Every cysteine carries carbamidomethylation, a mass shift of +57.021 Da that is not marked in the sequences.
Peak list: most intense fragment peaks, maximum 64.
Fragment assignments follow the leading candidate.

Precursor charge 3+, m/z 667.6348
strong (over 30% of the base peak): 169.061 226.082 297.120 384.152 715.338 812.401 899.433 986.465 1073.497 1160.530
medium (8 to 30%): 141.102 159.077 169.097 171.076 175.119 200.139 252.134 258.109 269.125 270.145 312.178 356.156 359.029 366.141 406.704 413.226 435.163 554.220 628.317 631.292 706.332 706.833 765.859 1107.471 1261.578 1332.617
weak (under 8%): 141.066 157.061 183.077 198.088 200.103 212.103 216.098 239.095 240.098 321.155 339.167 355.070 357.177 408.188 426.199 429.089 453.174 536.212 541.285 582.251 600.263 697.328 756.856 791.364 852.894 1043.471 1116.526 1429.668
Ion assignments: 141.066 (a2), 141.102 (internal-PA-28), 159.077 (internal-AS), 169.061 (b2), 169.097 (internal-PA), 175.119 (y1), 198.088 (a3), 216.098 (internal-SQ), 226.082 (b3), 252.134 (internal-TPA-18), 269.125 (a4), 270.145 (internal-TPA), 297.120 (b4), 312.178 (y2), 356.156 (a5), 357.177 (internal-STPA), 366.141 (b5-18), 384.152 (b5), 406.704 (y7^2), 413.226 (y3), 453.174 (b6-18), 541.285 (y4), 554.220 (b7-18), 628.317 (y5), 631.292 (y12^2), 706.332 (y14-18^2), 706.833 (y14-18^2 iso1), 756.856 (y15-18^2), 765.859 (y15^2), 812.401 (y7), 852.894 (y17^2), 899.433 (y8), 986.465 (y9), 1073.497 (y10), 1160.530 (y11), 1261.578 (y12), 1332.617 (y13), 1429.668 (y14)
First choice: AN(-nh3)GASSTPATSSSSPSSQTHR
Confidence in the match: 75%
Competing matches: -

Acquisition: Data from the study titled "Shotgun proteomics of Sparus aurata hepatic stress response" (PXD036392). The sample under study is from Sparus aurata. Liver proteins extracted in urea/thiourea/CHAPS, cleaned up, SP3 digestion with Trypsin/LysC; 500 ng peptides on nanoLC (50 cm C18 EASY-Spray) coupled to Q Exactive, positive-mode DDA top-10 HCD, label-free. Recorded for this sample: material: liver; trial: overcrowding; time: 54 days. The digesting enzyme was trypsin. What were the spectra measured on? Q Exactive.